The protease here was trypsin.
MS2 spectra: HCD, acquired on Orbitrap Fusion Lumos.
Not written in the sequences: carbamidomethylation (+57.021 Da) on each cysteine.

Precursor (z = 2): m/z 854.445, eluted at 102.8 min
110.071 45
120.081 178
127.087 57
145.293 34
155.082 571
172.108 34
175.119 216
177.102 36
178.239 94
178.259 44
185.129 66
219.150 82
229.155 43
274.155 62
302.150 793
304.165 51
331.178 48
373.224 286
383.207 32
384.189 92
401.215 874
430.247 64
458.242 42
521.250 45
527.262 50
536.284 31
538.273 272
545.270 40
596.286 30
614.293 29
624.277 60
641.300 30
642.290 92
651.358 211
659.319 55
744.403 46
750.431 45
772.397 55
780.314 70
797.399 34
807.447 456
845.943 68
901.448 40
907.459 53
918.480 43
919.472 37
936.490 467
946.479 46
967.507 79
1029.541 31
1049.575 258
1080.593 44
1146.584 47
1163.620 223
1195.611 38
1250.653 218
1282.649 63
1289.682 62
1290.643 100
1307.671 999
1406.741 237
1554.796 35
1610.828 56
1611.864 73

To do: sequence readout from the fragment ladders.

In neutral form, the 2+ precursor at m/z 854.445 has a mass of 1706.875 Da.

Take water plus a proton (19.018) as the start and read the y series from the C-terminus:
y1 175.119: +156.101 = R
y2 304.165: +129.046 = E
y4 538.273: +234.108 = possibly A + Y, or F + S, or H + P
y5 651.358: +113.085 = L/I
y6 750.431: +99.073 = V
y7 807.447: +57.016 = G
y8 936.490: +129.043 = E
y9 1049.575: +113.085 = L/I
y10 1163.620: +114.045 = N
y11 1250.653: +87.033 = S
y ion 1406.741: +156.088 = possibly R, or G + V
y ion 1610.828: +204.087 = possibly F + G
MH+ exceeds the last y ion by 97.05, corresponding to P

b ladder (N-terminus first), start = proton (1.007):
b2 155.082: +154.075 = possibly G + P
b3 302.150: +147.068 = F
b4 401.215: +99.065 = V
b5 458.242: +57.027 = G
b6 545.270: +87.028 = S
b7 659.319: +114.049 = N
b8 772.397: +113.078 = L/I
b9 901.448: +129.051 = E
b ion 1307.671: +406.223 = a gap of unknown composition
From the last b ion to the whole peptide (MH+, less water): 382.20 = a gap of unknown composition

From b 155.082, y 1610.828 and the neutral mass: 57.02 = G
From b 1307.671, y 538.273 and the neutral mass: 137.05 = H
From b 1307.671, y 304.165 and the neutral mass: 97.05 = P

The peptide assignment is PGFVGSNIEGVLHPER, for which the calculated mass is 1706.874 Da. Note that the steps do not separate L from I.

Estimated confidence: 99%
Annotation: 1307.67 is b13, 401.22 is b4, 302.15 is b3, 155.08 is b2, 936.49 is y8, 807.45 is y7, 373.22 is a4, 538.27 is y4, 1049.58 is y9, 1406.74 is y13, 1163.62 is y10, 1250.65 is y11, 175.12 is y1, 651.36 is y5, 120.08 is Imm-F, 1290.64 is b13-NH3, 384.19 is y3-NH3, 642.29 is b7-NH3, 845.94 is precursor-NH3(2+), 430.25 is a5, 274.16 is a3, 127.09 is a2, 1610.83 is y15, 659.32 is b7, 772.40 is b8, 304.17 is y2, 527.26 is b6-H2O, 1146.58 is y10-NH3, 744.40 is a8, 750.43 is y6, 110.07 is Imm-H, 521.25 is y4-NH3, 918.48 is y8-H2O, 458.24 is b5, 901.45 is b9, 545.27 is b6, 919.47 is y8-NH3, 797.40 is y15-NH3(2+), 383.21 is b4-H2O, 641.30 is b7-H2O